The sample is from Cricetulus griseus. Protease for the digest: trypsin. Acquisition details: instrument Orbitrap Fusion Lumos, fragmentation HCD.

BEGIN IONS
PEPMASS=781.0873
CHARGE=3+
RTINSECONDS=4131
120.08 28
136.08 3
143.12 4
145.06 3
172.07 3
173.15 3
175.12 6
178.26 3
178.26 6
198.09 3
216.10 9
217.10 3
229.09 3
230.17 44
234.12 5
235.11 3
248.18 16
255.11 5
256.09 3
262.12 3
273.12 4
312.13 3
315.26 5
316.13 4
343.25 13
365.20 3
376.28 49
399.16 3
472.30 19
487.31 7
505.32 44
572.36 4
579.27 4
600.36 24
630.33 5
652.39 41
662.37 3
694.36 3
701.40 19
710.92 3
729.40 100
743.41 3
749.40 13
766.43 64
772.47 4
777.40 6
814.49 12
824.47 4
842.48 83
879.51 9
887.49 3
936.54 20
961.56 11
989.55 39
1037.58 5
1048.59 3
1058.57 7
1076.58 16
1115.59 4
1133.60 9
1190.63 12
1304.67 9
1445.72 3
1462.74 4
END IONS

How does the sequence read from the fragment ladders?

Given a precursor m/z of 781.0873 and a charge of 3+, the neutral mass equals 2340.240 Da.

With water plus a proton (19.018) as the starting point, the y ladder from the C-terminus reads:
y1 376.28: +357.26 = K(+229.16)
y2 505.32: +129.04 = E
y3 652.39: +147.07 = F
y4 766.43: +114.04 = N
y5 879.51: +113.08 = L/I
y6 936.54: +57.03 = G
y7 1037.58: +101.04 = T
Spacing between the final y ion and MH+: 1303.67 = a stretch that the mass alone does not identify

b fragments, read from the N-terminus, starting with one proton (1.007):
b1 343.25: +342.24 = L/I with the terminal +229.16
b2 472.30: +129.05 = E
b3 600.36: +128.06 = Q
b4 729.40: +129.04 = E
b5 842.48: +113.08 = L/I
b6 989.55: +147.07 = F
b7 1076.58: +87.03 = S
b8 1133.60: +57.02 = G
b9 1190.63: +57.03 = G
b10 1304.67: +114.04 = N
b12 1462.74: +158.07 = maybe A + S, or G + T; order not shown

The peptide [+229.1629]-LEQELFSGGNTGINFEK[+229.1629] is the match, with a theoretical mass of 2340.237 Da. The masses do not tell L from I, so that choice is not read from the ladders.

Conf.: secure
Annotated peaks: F immonium 120.08 | int SG 145.06 | int GN 172.07 | int NT-H2O 198.09 | int NT 216.10 | int FS-H2O 217.10 | int GGN 229.09 | intact tag 230.17 | int NF-CO 234.12 | int FS 235.11 | int GNT-H2O 255.11 | int NF 262.12 | int GNT 273.12 | a1 315.26 | int SGGN 316.13 | b1 343.25 | y1 376.28 | b2 472.30 | y2-H2O 487.31 | y2 505.32 | a3 572.36 | b3 600.36 | y3 652.39 | a4 701.40 | b4 729.40 | y4-NH3 749.40 | y4 766.43 | a5 814.49 | b5-H2O 824.47 | b5 842.48 | y5 879.51 | y6 936.54 | a6 961.56 | b6 989.55 | y7 1037.58 | a7 1048.59 | b7-H2O 1058.57 | b7 1076.58 | b8-H2O 1115.59 | b8 1133.60 | b9 1190.63 | b10 1304.67 | b12-NH3 1445.72 | b12 1462.74